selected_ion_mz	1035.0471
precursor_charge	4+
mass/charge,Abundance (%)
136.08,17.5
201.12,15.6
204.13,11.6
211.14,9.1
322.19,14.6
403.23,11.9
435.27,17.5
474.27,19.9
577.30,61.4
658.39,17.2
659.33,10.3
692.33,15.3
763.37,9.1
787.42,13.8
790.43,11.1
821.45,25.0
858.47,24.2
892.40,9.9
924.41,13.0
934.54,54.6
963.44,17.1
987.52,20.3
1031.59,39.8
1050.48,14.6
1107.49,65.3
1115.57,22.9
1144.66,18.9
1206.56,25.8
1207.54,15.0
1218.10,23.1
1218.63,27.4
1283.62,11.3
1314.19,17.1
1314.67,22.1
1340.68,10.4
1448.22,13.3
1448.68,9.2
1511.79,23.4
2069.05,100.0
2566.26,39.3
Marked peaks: y3 +VER at 403.23, y4 +A at 474.27, y6 +AL at 658.39, y7 +E at 787.42, y8 +A at 858.47, y9 +E at 987.52, y10 +Q at 1115.57, y14 at 1511.79, y22++ at 1218.10, y23 +M at 2566.26, y23++ at 1283.62, b3 +IAH at 322.19, b4 +I at 435.27, b8 at 821.45, b9 +L at 934.54, b10 +P at 1031.59, b11 +I at 1144.66, internal IS at 201.12, internal LP at 211.14
Call: IAHIISADLPIVSQIMPGEHVQFEPVSLQEAEALAVER (confidence 90%)
Modified residues: none
Formula: C185H298N48O57S
Bond coverage: 16 of 37
From protein: 5-oxoprolinase subunit C (pxpC, Q7WY77)
Organism: Bacillus subtilis
Precursor neutral mass: 4136.159 Da
Order not shown by the fragments: I1-H3, I5-D8, V12-I15, P17-E24, P25-L28, A33-L34, V36-R38

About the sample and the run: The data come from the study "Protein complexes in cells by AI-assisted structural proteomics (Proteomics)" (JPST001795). Sample source (organism): Bacillus subtilis subsp. subtilis str. 168. Sample details: strain: 168. The enzyme used for digestion was trypsin. The instrument in this experiment was Q Exactive.